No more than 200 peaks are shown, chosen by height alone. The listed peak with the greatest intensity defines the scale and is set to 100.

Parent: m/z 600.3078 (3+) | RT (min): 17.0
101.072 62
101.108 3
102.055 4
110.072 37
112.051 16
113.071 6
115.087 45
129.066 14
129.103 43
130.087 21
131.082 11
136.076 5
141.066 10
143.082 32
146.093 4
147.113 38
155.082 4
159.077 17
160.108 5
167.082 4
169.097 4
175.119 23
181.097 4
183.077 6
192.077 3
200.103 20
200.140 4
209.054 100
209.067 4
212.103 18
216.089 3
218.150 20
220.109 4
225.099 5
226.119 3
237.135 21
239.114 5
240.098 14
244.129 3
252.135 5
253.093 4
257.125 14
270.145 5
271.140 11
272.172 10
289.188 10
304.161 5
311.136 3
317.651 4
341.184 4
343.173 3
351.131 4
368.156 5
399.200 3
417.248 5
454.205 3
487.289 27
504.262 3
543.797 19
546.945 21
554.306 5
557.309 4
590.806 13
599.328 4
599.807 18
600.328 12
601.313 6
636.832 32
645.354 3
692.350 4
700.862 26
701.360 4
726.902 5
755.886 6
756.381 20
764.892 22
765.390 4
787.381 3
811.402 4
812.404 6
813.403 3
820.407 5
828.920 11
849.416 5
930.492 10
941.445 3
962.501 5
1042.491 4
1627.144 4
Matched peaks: y1 = 147.113; y2 = 218.150; y3 = 289.188; y5 = 487.289; y7 = 645.354; y10 = 930.492; y11^2+ = 543.797; y13^2+ = 636.832; y14^2+ = 700.862; y15^2+ = 764.892; y16^2+ = 828.920; b2 = 143.082; b3 = 271.140; b4 = 399.200; y1-18 = 129.103; y1-17 = 130.087; y2-18 = 200.140; y14-17^2+ = 692.350; y15-18^2+ = 755.886; y15-17^2+ = 756.381; y16-17^2+ = 820.407; a2 = 115.087; int(TAA-18) = 226.119; int(TAA) = 244.129; int(APT-18) = 252.135; int(APT) = 270.145; int(APTA) = 341.184; int(ADR) = 343.173; immonium Q = 101.072; immonium K = 101.108; y14^2+ isotope = 701.360; y15^2+ isotope = 765.390
Possible sequences:
  AAQQQADRPSTSAPTAAK	99%
Molecular formula: C73H123N25O28; Calculated mass: 1797.8969 Da; Matched intensity: 48%; Backbone bonds with an ion: 11 of 17; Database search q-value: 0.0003; Observed mass: 1797.902 Da; Residues whose order the peaks leave open: A6-D7, P9-T11, S12-A13, P14-T15

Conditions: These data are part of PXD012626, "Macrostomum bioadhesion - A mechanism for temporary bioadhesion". Organism of origin: Macrostomum lignano. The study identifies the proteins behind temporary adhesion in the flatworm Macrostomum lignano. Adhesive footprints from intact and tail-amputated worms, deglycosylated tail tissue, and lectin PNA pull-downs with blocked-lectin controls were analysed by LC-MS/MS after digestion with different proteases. Experimental condition: strain: DV1; material: tail tissue; extract: deglycosylated. Peptides were produced with trypsin as the protease. Acquisition: HCD on Q Exactive.